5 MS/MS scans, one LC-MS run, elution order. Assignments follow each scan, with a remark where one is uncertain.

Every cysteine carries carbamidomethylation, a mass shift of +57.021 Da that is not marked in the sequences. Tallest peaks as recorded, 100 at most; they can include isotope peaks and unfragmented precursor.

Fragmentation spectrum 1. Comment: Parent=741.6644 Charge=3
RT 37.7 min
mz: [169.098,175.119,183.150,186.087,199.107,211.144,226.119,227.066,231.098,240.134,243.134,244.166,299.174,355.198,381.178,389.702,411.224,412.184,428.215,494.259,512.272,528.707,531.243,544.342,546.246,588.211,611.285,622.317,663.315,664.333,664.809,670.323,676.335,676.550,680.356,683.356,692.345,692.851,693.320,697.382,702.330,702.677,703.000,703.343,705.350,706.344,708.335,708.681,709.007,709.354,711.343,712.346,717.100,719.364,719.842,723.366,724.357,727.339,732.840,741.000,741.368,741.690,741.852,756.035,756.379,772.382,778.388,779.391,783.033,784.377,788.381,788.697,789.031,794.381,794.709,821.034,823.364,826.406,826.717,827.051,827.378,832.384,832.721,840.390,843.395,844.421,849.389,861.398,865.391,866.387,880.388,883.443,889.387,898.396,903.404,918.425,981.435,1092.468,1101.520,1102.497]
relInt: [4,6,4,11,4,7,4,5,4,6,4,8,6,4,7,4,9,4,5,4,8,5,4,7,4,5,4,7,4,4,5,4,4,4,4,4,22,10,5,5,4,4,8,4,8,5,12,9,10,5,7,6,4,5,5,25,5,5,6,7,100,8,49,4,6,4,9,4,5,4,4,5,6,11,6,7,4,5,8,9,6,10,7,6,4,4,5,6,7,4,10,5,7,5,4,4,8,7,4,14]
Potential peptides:
1. ANIEPCDSQVQTGPDSLS(ph)PK (prob. 80%)
2. ANIEPCDSQVQTGPDS(ph)LSPK (prob. 10%)
The doubt is over which residue is modified.
Observed mass: 2221.971 Da
Peak assignments for the first candidate: 186.087 b2, 244.166 y2, 299.174 b3, 412.184 y7++, 428.215 b4, 546.246 y10-H2O++, 611.285 y5, 823.364 y7, 849.389 y16-H3PO4++, 880.388 y8, 883.443 y9-H3PO4, 889.387 y16-H2O++, 898.396 y16++, 981.435 y9, 1092.468 y10-NH3

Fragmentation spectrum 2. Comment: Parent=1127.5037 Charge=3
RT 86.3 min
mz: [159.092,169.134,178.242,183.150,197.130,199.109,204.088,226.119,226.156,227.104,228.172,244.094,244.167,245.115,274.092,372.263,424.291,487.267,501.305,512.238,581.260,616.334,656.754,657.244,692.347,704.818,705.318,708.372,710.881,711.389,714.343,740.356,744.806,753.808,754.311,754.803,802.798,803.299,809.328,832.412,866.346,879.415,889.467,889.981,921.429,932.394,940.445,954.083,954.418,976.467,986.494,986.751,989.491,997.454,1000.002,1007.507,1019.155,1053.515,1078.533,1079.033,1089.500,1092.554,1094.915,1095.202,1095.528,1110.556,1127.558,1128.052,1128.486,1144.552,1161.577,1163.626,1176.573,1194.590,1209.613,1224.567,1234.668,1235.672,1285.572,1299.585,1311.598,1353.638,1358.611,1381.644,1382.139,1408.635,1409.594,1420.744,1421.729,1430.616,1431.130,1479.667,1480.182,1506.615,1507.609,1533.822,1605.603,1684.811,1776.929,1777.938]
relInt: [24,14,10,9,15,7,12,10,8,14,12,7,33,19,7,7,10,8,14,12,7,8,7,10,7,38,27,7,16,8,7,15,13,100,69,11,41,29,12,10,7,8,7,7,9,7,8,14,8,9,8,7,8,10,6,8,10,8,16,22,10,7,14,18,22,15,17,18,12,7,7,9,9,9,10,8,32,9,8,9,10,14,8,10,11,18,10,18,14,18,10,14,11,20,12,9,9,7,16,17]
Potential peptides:
1. KVPVPEGLDLDAWINEPPS(ph)DS(ph)ESEDEKPK (prob. 98%)
Observed mass: 3379.489 Da; Order taken from the database: K1-V2, P3-V4, P5-D11, N15-E16, P17-E22, S23-E24, P28-K29
Peak assignments: 159.092 immonium W, 226.156 y2-H2O, 228.172 b2, 244.167 y2, 372.263 y3, 424.291 b4, 501.305 y4, 512.238 internal PEGLD, 616.334 y5, 656.754 y11-H3PO4++, 710.881 b13++, 711.389 b13++ isotope, 753.808 y13-H3PO4++, 754.311 y13-H3PO4++ isotope, 802.798 y13++, 803.299 y13++ isotope, 832.412 y7, 1163.626 b11, 1234.668 b12, 1235.672 b12 isotope, 1420.744 b13, 1479.667 y26-H3PO4++, 1480.182 y26-H3PO4++ isotope, 1506.615 y13-H3PO4, 1507.609 y13-H3PO4 isotope, 1533.822 b14, 1776.929 b16, 1777.938 b16 isotope

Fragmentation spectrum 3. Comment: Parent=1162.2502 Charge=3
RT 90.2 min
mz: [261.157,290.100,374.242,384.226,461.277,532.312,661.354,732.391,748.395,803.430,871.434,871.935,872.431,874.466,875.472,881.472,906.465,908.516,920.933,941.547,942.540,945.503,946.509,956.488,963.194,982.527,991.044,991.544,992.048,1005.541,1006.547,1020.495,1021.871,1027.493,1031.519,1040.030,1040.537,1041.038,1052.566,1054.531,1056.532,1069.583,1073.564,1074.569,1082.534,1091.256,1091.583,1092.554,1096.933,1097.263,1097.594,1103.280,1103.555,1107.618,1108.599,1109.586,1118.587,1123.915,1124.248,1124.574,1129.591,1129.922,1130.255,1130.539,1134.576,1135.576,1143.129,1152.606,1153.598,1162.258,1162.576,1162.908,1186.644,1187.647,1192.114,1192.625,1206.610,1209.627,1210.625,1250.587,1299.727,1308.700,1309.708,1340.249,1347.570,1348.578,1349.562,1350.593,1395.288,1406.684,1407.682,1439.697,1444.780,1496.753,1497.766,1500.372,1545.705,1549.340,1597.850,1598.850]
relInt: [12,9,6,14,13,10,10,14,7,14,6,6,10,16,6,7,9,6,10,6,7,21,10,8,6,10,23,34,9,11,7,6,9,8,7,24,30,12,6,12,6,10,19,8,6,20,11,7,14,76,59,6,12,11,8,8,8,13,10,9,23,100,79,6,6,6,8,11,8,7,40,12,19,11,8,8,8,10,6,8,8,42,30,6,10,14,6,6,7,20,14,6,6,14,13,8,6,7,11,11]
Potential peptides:
1. ILSDVTHS(ph)AVFGVPASKS(ph)TQLLQAAAAEASLNK (prob. 25%)
2. ILS(ph)DVTHSAVFGVPASKS(ph)TQLLQAAAAEASLNK (prob. 20%)
3. ILSDVT(ph)HSAVFGVPASKS(ph)TQLLQAAAAEASLNK (prob. 15%)
4. ILSDVTHS(ph)AVFGVPASKST(ph)QLLQAAAAEASLNK (prob. 10%)
The doubt is over which residue is modified.
Observed mass: 3483.729 Da
Peak assignments for the first candidate: 261.157 y2, 374.242 y3, 384.226 internal PASK, 461.277 y4, 532.312 y5, 661.354 y6, 732.391 y7, 748.395 b7-H2O, 803.430 y8, 874.466 y9, 875.472 y9 isotope, 906.465 b9-H3PO4, 945.503 y10, 946.509 y10 isotope, 991.044 y20-H3PO4++, 991.544 y20-H3PO4++ isotope, 992.048 y20-H3PO4++ 2nd isotope, 1005.541 b10-H3PO4, 1006.547 b10-H3PO4 isotope, 1031.519 y20-NH3++, 1040.030 y20++, 1040.537 y20++ isotope, 1041.038 y20++ 2nd isotope, 1056.532 y11-NH3, 1073.564 y11, 1074.569 y11 isotope, 1129.591 parent-H3PO4+++, 1152.606 b11-H3PO4, 1186.644 y12, 1187.647 y12 isotope, 1209.627 b12-H3PO4, 1210.625 b12-H3PO4 isotope, 1250.587 b11, 1299.727 y13, 1308.700 b13-H3PO4, 1309.708 b13-H3PO4 isotope, 1406.684 b13, 1407.682 b13 isotope, 1597.850 y16-H3PO4, 1598.850 y16-H3PO4 isotope

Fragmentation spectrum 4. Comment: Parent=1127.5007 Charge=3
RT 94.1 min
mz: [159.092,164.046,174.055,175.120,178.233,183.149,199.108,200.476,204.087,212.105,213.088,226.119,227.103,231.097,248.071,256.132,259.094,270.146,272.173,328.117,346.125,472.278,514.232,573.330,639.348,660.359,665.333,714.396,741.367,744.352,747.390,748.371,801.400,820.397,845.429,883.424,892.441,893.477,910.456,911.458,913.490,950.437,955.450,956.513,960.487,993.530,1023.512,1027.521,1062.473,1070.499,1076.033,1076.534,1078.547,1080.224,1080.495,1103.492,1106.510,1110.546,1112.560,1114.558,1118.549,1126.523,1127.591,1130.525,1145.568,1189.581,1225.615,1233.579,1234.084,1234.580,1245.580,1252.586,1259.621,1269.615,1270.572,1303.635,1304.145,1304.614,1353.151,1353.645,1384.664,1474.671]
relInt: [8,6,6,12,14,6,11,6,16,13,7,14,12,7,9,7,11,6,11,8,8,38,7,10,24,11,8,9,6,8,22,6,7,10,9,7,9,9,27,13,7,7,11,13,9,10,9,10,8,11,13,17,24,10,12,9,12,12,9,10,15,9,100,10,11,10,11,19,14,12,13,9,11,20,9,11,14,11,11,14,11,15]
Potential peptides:
1. IGFPETAEEELEEIAS(ph)ENSDSIYSSTPEVK (prob. 40%)
2. IGFPETAEEELEEIASENS(ph)DSIYSSTPEVK (prob. 35%)
3. IGFPETAEEELEEIASENSDS(ph)IYSSTPEVK (prob. 10%)
The doubt is over which residue is modified.
Observed mass: 3379.480 Da
Peak assignments for the first candidate: 472.278 y4, 573.330 y5, 660.359 y6, 747.390 y7, 892.441 y8-H2O, 910.456 y8, 911.458 y8 isotope, 1103.492 b10, 1474.671 b13

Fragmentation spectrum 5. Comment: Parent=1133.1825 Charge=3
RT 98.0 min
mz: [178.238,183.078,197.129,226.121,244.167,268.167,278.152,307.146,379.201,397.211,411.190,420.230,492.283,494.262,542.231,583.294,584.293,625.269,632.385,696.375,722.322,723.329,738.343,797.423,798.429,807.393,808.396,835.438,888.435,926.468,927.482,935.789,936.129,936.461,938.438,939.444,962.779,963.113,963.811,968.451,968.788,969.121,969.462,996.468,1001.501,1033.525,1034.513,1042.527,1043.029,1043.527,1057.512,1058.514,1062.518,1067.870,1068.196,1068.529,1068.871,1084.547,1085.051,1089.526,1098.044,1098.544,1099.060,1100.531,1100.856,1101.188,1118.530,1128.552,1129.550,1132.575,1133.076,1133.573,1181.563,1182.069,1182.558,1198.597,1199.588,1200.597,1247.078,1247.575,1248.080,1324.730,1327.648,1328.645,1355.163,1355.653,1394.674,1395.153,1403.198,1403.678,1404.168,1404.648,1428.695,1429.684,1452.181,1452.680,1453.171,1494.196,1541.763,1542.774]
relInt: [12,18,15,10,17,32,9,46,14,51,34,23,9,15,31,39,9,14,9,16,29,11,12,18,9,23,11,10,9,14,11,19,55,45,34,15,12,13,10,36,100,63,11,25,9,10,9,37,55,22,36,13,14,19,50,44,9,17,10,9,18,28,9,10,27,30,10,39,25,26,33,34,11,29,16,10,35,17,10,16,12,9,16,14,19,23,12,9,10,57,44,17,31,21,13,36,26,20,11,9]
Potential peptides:
1. (ac)-SALT(ph)PPTDMPT(ph)PTTDKITQAAMETIYLCK (prob. 70%)
2. (ac)-S(ph)ALTPPTDMPT(ph)PTTDKITQAAMETIYLCK (prob. 10%)
3. (ac)-SALT(ph)PPTDMPTPT(ph)TDKITQAAMETIYLCK (prob. 10%)
The doubt is over which residue is modified.
Observed mass: 3396.526 Da
Peak assignments for the first candidate: 183.078 b2-H2O, 307.146 y2, 397.211 b4-H3PO4, 411.190 internal PPTD, 420.230 y3, 494.262 b5-H3PO4, 542.231 internal PPTDM, 583.294 y4, 584.293 y4 isotope, 696.375 y5, 797.423 y6, 798.429 y6 isotope, 807.393 b8-H3PO4, 808.396 b8-H3PO4 isotope, 835.438 y14++, 926.468 y7, 938.438 b9-H3PO4, 939.444 b9-H3PO4 isotope, 1033.525 y18-H2O++, 1042.527 y18++, 1043.029 y18++ isotope, 1043.527 y18++ 2nd isotope, 1057.512 y8, 1058.514 y8 isotope, 1100.531 parent-H3PO4+++, 1100.856 parent-H3PO4+++ isotope, 1101.188 parent-H3PO4+++ 2nd isotope, 1128.552 y9, 1129.550 y9 isotope, 1181.563 y20++, 1182.069 y20++ isotope, 1199.588 y10, 1200.597 y10 isotope, 1247.078 y21++, 1247.575 y21++ isotope, 1248.080 y21++ 2nd isotope, 1327.648 y11, 1328.645 y11 isotope, 1395.153 y24-NH3++, 1403.198 y25-H3PO4++, 1428.695 y12, 1452.181 y25++, 1452.680 y25++ isotope, 1453.171 y25++ 2nd isotope, 1541.763 y13, 1542.774 y13 isotope

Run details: The sample derives from Mus musculus. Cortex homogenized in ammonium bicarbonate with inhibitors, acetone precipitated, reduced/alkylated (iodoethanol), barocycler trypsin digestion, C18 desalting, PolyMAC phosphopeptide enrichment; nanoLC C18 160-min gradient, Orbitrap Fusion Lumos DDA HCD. Proteolysis was carried out with trypsin. The spectra come from Orbitrap Fusion Lumos, and fragmentation was by HCD.